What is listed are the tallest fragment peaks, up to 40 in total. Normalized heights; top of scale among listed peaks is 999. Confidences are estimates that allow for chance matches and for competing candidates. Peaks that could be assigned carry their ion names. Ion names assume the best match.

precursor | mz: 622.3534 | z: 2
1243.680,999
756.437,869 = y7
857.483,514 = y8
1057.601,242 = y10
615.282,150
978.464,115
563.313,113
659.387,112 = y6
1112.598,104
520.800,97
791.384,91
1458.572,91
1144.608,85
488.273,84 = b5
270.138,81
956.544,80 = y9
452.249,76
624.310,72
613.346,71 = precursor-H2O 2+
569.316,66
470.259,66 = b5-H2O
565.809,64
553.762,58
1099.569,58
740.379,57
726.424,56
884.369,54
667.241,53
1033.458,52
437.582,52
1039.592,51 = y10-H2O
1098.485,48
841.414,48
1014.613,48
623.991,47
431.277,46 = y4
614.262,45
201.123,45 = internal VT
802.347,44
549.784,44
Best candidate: SVTVTPLDAGRK
Estimated probability: 99%
Molecular formula: C53H94N16O18; Calculated mass: 1242.6932 Da; Precursor error: -0.8 ppm; Matched intensity: 42%; Bonds covered: 6 of 11; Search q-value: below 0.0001; Species: Homo sapiens; Measured neutral mass: 1242.692 Da; Order taken from the database: S1-V2, L7-D8, A9-K12

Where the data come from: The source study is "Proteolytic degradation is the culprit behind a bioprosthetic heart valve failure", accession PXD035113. The sample material stems from Homo sapiens. Enzyme: trypsin. The experiment used maXis as its mass spectrometer.